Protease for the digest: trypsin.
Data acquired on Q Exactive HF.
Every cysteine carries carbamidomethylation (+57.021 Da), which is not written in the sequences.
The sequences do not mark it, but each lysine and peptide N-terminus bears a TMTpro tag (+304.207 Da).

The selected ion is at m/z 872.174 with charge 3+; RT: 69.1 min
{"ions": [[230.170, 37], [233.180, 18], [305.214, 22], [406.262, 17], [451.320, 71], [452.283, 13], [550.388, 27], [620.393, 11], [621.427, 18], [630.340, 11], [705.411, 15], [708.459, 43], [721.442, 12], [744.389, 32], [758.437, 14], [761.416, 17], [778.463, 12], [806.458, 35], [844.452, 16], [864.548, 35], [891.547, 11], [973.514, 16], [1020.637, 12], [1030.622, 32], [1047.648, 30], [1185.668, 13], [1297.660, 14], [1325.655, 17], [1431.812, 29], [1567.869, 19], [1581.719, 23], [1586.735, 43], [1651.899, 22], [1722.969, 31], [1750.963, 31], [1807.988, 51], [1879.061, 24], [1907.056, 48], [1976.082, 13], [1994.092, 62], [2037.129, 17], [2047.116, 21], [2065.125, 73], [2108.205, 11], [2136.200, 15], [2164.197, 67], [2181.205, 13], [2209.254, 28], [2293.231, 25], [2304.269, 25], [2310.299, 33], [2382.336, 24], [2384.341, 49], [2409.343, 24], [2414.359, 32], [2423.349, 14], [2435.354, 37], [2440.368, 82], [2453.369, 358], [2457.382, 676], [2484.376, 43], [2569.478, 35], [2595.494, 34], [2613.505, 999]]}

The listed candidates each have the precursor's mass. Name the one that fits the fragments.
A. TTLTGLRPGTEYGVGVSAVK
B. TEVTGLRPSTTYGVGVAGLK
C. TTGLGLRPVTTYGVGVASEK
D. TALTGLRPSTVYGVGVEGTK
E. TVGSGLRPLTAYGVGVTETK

Result: A, TTLTGLRPGTEYGVGVSAVK.

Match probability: 0.99
Interpreted peaks: [(451.320, "y1+"), (550.388, "y2+"), (621.427, "y3+"), (708.459, "y4+"), (864.548, "y6+"), (1020.637, "y8+"), (1567.869, "y13+"), (2108.205, "y18+"), (2209.254, "y19+"), (406.262, "b1+"), (620.393, "b3+"), (721.442, "b4+"), (778.463, "b5+"), (891.547, "b6+"), (1047.648, "b7+"), (1431.812, "b11+"), (1651.899, "b13+"), (1750.963, "b14+"), (1807.988, "b15+"), (1907.056, "b16+"), (1994.092, "b17+"), (2065.125, "b18+"), (2164.197, "b19+"), (1030.622, "b7-NH3+"), (1976.082, "b17-H2O+"), (2047.116, "b18-H2O+"), (1722.969, "a14+"), (1879.061, "a16+"), (2037.129, "a18+"), (2136.200, "a19+"), (305.214, "whole tag")]